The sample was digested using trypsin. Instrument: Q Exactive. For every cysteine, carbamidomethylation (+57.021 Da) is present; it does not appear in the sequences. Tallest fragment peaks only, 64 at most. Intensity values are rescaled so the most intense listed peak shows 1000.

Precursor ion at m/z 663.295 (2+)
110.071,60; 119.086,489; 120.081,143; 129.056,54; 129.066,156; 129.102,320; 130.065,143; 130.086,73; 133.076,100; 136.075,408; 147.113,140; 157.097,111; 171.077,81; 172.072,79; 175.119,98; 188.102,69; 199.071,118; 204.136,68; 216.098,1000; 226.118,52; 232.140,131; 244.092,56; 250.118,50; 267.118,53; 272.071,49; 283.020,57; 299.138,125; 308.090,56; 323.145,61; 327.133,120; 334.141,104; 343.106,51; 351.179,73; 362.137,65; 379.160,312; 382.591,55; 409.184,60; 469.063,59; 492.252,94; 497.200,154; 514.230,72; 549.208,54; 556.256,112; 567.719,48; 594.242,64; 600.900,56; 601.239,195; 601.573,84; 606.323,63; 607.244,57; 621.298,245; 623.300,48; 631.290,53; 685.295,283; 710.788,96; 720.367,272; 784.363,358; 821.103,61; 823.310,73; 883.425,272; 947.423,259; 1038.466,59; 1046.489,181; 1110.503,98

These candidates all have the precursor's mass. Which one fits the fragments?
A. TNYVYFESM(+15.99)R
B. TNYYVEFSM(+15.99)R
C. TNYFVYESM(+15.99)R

B. Matched b and y ions by option: 7 for A, 9 for B and 6 for C.

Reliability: very strong, 99%
Assigned peaks: y1 at 175.119; y3 at 409.184; y4 at 556.256; y5 at 685.295; y6 at 784.363; y7 at 947.423; y8 at 1110.503; b2 at 216.098; b3 at 379.160; y4-CH4SO at 492.252; y5-CH4SO at 621.298; y5-H2O^2 at 334.141; y6-CH4SO at 720.367; y7-CH4SO at 883.425; y8-CH4SO at 1046.489; b2-NH3 at 199.071; b3-NH3 at 362.137; a2 at 188.102; parent-CH4SO^2 at 631.290; YY-CO internal at 299.138; YY internal at 327.133; F immonium at 120.081; Y immonium at 136.075